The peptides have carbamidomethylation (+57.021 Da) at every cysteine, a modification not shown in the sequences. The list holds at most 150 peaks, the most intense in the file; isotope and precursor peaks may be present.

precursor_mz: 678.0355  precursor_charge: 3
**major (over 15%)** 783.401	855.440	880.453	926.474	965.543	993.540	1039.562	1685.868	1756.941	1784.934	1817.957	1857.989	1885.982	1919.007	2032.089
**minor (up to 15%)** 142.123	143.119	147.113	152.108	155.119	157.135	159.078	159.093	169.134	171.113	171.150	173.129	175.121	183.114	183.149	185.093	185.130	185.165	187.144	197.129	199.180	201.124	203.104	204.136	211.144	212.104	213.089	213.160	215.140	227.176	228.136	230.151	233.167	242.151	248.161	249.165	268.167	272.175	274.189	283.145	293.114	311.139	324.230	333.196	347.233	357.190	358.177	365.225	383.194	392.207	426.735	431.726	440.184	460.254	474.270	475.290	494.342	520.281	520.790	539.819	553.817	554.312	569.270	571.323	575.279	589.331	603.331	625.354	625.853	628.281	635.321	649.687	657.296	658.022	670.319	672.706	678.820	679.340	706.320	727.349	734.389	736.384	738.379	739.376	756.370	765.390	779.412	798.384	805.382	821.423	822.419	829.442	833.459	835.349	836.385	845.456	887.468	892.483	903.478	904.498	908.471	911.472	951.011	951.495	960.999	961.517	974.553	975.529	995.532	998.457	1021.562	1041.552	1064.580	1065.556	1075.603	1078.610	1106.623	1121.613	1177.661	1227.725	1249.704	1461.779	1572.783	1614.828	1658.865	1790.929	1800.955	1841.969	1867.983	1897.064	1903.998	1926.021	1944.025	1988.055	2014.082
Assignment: not identified

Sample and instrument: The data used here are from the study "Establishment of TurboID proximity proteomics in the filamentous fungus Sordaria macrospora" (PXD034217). Sample: Sordaria macrospora. Experimental condition: material: mycelium; medium: Sordaria Westergaard's medium with 50 nM biotin and 40 mg/L arginine; time: 4 days growth; treatment: biotin boost 10 µM, 30 min; extract: biotin affinity purification (Strep-Tactin). Digestion: trypsin. The experiment used Q Exactive HF as its mass spectrometer. Charge deconvolution was applied to those fragments whose charge was readable.